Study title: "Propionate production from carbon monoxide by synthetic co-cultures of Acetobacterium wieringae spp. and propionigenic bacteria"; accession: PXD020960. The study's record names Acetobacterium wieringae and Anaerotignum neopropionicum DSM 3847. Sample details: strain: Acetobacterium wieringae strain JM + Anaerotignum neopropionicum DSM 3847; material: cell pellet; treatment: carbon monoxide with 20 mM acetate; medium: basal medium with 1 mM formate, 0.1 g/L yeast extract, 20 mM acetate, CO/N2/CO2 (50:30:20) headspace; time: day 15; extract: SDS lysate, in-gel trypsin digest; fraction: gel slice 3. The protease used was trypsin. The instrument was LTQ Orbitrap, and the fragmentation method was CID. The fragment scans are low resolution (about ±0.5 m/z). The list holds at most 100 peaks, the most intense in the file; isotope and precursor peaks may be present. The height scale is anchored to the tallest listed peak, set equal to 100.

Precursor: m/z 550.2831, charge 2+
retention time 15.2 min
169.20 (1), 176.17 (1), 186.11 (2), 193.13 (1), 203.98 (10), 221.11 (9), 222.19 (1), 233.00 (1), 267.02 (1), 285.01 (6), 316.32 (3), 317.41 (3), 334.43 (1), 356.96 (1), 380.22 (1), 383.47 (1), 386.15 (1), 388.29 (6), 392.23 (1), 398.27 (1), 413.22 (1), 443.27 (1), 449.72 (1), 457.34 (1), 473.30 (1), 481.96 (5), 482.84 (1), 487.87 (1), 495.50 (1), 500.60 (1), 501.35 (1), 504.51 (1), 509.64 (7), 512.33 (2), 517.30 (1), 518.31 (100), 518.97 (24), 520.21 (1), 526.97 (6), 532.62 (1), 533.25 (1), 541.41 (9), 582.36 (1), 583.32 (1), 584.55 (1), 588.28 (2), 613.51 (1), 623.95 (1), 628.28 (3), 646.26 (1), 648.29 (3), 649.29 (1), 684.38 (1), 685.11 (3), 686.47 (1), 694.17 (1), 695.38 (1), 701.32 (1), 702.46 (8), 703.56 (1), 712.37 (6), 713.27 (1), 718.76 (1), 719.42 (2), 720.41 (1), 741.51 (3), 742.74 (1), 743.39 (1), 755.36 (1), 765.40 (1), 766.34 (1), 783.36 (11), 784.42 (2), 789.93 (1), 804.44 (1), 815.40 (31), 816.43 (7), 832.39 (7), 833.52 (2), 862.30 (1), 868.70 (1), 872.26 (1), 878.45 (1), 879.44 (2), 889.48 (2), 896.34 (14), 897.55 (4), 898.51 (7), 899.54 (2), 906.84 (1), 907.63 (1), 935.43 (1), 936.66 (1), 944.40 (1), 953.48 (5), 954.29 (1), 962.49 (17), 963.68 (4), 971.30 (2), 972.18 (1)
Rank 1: HM[Oxidation]INAEAIGK
ID confidence: 99%
Mods: oxidation on M2; Formula: C46H78N14O15S; Theoretical neutral mass: 1098.5492 Da; Mass error: +2.2 ppm; Bonds covered: 7 of 9; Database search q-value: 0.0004; Protein match: D-lactate dehydrogenase (ldhA, A0A136WBX3); Protein's organism: Anaerotignum neopropionicum; Order not fixed by the main ion series: N4-E6
Assigned peaks:
ion	m/z
y2-H2O	186.11
y2	203.98
b2	285.01
y3	317.41
y4	388.29
y9²⁺	481.96
p-H2O²⁺	541.41
y7	702.46
y7 13C	703.56
b6	712.37
b6 13C	713.27
b7	783.36
b7 13C	784.42
y8	815.40
y8 13C	816.43
b8	896.34
b9	953.48
b9 13C	954.29
y9	962.49
y9 13C	963.68